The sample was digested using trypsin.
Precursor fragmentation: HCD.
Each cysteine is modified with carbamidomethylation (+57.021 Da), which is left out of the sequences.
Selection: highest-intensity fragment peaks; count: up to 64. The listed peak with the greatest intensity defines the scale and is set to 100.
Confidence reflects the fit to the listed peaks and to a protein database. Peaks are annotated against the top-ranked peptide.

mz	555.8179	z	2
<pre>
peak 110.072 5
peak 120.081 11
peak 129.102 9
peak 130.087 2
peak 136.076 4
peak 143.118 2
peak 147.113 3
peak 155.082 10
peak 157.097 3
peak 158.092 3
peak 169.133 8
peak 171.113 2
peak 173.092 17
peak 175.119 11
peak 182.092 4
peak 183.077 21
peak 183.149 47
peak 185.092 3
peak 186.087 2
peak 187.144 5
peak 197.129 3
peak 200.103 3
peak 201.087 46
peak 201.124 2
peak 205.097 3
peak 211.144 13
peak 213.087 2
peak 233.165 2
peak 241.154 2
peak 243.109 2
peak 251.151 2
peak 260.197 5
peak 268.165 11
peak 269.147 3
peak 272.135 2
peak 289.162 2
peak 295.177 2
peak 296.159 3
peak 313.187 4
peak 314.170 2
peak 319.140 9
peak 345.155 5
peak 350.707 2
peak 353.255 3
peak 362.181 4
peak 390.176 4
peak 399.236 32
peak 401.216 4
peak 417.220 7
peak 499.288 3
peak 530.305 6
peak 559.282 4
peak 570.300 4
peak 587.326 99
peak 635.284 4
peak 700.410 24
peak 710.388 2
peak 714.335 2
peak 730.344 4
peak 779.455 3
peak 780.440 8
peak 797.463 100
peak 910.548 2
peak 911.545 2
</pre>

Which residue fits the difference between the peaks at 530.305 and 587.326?
Taking the difference yields 57.021, in agreement with glycine (G), residue mass 57.021.

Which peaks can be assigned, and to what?
175.119: y1, 289.162: y2, 417.220: y3, 530.305: y4, 587.326: y5, 700.410: y6, 350.707: y6²⁺, 797.463: y7, 399.236: y7²⁺, 910.548: y8, 201.087: b2, 314.170: b3, 158.092: y1-NH3, 272.135: y2-NH3, 570.300: y5-NH3, 780.440: y7-NH3, 183.077: b2-H2O, 296.159: b3-H2O, 173.092: a2, 143.118: IG-CO internal, 171.113: IG internal, 183.149: IP-CO internal, 211.144: IP internal, 243.109: QN internal, 268.165: PIG internal, 911.545: y8 isotope

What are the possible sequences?
Q[Deamidated]AIPIGLQNR
Posterior probability: 99%

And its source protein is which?
Probable ATP-dependent RNA helicase DDX23 (DDX23, Q9BUQ8), residues 420 to 429.